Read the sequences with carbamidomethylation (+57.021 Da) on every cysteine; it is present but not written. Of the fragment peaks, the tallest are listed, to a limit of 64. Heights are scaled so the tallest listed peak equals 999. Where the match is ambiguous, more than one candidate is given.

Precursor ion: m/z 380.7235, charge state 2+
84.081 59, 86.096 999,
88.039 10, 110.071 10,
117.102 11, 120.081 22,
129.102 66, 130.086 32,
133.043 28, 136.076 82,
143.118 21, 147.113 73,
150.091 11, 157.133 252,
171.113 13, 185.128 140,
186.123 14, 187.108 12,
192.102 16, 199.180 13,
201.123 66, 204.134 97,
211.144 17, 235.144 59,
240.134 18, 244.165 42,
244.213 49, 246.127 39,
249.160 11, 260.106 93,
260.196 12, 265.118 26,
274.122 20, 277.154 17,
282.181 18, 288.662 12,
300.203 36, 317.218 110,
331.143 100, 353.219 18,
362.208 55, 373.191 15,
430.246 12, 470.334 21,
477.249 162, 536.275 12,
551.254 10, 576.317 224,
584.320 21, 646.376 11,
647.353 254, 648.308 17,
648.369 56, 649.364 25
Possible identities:
  LAVCIGK 99%
Elemental formula: C33H61N9O9S
Calculated mass: 759.4313 Da
Explained intensity: 78%
Cleavages seen: 6 of 6
From protein: Uncharacterized protein (EHI_047800, C4M7X1)
Order taken from the database: none
Interpreted peaks: [(84.081, "immonium K-NH3"), (86.096, "immonium L/I"), (129.102, "y1-H2O"), (130.086, "y1-NH3"), (133.043, "immonium C(cam)"), (143.118, "int(AV-CO)"), (147.113, "y1"), (157.133, "a2"), (171.113, "int(AV)"), (185.128, "b2"), (186.123, "y2-H2O"), (187.108, "y2-NH3"), (204.134, "y2"), (246.127, "int(CI-CO)"), (260.106, "int(VC)"), (274.122, "int(CI)"), (288.662, "y5++"), (317.218, "y3"), (331.143, "int(AVC)"), (373.191, "int(VCI)"), (477.249, "y4"), (576.317, "y5"), (647.353, "y6")]

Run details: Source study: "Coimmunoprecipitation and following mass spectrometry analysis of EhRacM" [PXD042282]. This sample is of Entamoeba histolytica HM-1:IMSS origin. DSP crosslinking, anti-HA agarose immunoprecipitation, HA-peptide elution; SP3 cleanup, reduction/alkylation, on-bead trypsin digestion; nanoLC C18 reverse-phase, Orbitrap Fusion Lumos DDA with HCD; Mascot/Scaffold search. Recorded for this sample: strain: HM-1:IMSS; material: trophozoites; genotype: HA-EhRacM overexpression; treatment: DSP crosslinking; medium: BIS medium; extract: anti-HA co-immunoprecipitation eluate. Cleaved with trypsin. Instrument | Orbitrap Fusion Lumos.